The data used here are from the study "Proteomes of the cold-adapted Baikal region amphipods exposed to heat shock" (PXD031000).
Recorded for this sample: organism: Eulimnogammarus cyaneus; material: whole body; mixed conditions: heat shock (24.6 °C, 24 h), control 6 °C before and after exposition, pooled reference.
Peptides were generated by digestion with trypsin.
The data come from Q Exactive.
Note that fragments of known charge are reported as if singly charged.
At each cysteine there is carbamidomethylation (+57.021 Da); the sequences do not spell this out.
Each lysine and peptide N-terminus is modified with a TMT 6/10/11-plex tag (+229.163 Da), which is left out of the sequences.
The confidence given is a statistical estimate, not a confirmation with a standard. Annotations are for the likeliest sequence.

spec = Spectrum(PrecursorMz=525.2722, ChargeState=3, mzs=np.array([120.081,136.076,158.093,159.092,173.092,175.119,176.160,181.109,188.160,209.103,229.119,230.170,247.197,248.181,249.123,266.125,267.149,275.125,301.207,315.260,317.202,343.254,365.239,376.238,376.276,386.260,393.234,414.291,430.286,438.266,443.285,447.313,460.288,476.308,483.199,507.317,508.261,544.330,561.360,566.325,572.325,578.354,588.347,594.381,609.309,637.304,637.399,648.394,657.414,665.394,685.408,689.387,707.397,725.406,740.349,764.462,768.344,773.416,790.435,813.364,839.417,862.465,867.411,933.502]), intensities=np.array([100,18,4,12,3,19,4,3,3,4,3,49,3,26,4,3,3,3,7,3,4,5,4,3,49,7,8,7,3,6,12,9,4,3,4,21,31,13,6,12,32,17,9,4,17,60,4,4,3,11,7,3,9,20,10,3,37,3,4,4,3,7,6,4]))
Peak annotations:
ion	m/z
y1 +K	376.28
y2 +M	507.32
y3 +A	578.35
y4 +E	707.40
b1 +Y	393.23
b2 +D	508.26
b3 +E	637.30
b4 +M	768.34
b5 +V	867.41
y4-18	689.39
a1	365.24
a3	609.31
a4	740.35
a5	839.42
imm Y	136.08
cleaved tag	230.17
Putative peptide: YDEMVEAMK
Assignment confidence: secure
PTMs: only the fixed ones
Elemental formula: C63[13C]8H114N12[15N]2O21S2
Explained intensity: 45%
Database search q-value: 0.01